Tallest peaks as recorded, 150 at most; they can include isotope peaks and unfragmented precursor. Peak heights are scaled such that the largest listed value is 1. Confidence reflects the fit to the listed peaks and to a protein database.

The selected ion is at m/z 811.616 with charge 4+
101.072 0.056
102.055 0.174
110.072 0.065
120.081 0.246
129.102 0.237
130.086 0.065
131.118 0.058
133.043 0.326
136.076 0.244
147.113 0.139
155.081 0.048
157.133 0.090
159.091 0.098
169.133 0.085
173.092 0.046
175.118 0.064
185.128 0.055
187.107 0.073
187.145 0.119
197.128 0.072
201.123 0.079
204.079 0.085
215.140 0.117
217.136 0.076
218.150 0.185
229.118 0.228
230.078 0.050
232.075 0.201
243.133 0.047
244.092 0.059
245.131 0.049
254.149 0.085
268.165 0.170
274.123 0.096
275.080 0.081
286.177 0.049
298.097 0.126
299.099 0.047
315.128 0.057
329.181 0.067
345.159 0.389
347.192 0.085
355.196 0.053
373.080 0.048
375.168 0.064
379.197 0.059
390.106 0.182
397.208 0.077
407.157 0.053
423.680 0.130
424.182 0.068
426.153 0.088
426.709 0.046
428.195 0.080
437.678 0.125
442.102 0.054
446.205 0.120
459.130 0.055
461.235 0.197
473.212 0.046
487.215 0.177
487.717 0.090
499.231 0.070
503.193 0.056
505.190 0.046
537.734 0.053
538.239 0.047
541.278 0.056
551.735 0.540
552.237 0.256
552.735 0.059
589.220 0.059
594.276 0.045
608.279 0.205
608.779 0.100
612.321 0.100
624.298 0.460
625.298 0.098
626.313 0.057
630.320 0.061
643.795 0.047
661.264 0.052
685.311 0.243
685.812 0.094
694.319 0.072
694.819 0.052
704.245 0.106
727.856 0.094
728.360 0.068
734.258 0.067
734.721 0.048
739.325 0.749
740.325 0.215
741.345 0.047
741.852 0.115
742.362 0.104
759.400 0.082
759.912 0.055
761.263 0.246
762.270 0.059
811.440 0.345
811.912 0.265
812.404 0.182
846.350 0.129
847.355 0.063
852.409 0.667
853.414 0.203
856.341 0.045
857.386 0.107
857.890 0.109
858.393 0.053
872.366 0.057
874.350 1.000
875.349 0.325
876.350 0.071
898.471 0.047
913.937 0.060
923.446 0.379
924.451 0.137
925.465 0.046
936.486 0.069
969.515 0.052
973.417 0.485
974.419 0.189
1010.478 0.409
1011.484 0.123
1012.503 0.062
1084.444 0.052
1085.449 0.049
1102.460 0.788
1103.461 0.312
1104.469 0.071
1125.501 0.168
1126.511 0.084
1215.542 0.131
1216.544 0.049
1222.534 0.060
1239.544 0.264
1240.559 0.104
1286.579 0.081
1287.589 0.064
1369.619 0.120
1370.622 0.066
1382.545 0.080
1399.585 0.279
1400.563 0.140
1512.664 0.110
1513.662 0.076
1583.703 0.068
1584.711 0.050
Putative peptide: C[Carbamidomethyl]HQYDGLVELATIC[Carbamidomethyl]ALC[Carbamidomethyl]NDSALDYNEAK
Certainty: secure
Elemental formula: C136H211N37O49S3
Monoisotopic mass: 3242.4319 Da
Matched intensity: 81%
Organism: Mus musculus
Order not shown by the fragments: C1-H2
Labelled peaks:
147.113  y1
218.150  y2
347.192  y3
461.235  y4
624.298  y5
739.325  y6
852.409  y7
426.709  y7^2
923.446  y8
1010.478  y9
1125.501  y10
1239.544  y11
1399.585  y12
1512.664  y13
1583.703  y14
872.366  y15^2
298.097  b2
426.153  b3
589.220  b4
704.245  b5
761.263  b6
874.350  b7
437.678  b7^2
973.417  b8
487.215  b8^2
1102.460  b9
551.735  b9^2
1215.542  b10
608.279  b10^2
1286.579  b11
643.795  b11^2
694.319  b12^2
129.102  y1-H2O
130.086  y1-NH3
201.123  y2-NH3
329.181  y3-H2O
1382.545  y12-NH3
856.341  b7-H2O
1084.444  b9-H2O
1369.619  b12-H2O
685.311  b12-H2O^2
741.852  b13-H2O^2
857.386  b15-H2O^2
913.937  b16-H2O^2
133.043  a1
846.350  a7
155.081  AT-H2O internal
157.133  LA-CO internal
173.092  AT internal
185.128  LA internal
187.145  TI-CO internal
197.128  TI-H2O internal
204.079  C[Carbamidomethyl]A-CO internal
215.140  TI internal
229.118  VE internal
230.078  ND internal
232.075  C[Carbamidomethyl]A internal
243.133  EL internal
244.092  NE internal
268.165  LAT-H2O internal
274.123  IC[Carbamidomethyl] internal
275.080  C[Carbamidomethyl]N internal
286.177  LAT internal
315.128  NEA internal
345.159  IC[Carbamidomethyl]A internal
375.168  TIC[Carbamidomethyl] internal
390.106  C[Carbamidomethyl]ND internal
407.157  QYD internal
446.205  ATIC[Carbamidomethyl] internal
503.193  LC[Carbamidomethyl]ND internal
505.190  C[Carbamidomethyl]ALC[Carbamidomethyl] internal
101.072  imm(Q)
102.055  imm(E)
110.072  imm(H)
136.076  imm(Y)
299.099  b2 M+1
487.717  b8^2 M+1
552.237  b9^2 M+1
552.735  b9^2 M+2
608.779  b10^2 M+1
625.298  y5 M+1
685.812  b12-H2O^2 M+1
694.819  b12^2 M+1
740.325  y6 M+1
762.270  b6 M+1
847.355  a7 M+1
853.414  y7 M+1
857.890  b15-H2O^2 M+1
858.393  b15-H2O^2 M+2
875.349  b7 M+1
876.350  b7 M+2
924.451  y8 M+1
974.419  b8 M+1
1011.484  y9 M+1
1085.449  b9-H2O M+1
1103.461  b9 M+1
1104.469  b9 M+2
1126.511  y10 M+1
1216.544  b10 M+1
1287.589  b11 M+1
1370.622  b12-H2O M+1
1513.662  y13 M+1
1584.711  y14 M+1

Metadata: Material from Mus musculus was analysed. Experimental condition: genotype: wild type; material: heart; extract: integral membrane fraction (carbonate-extracted); time: adult. Enzyme: trypsin.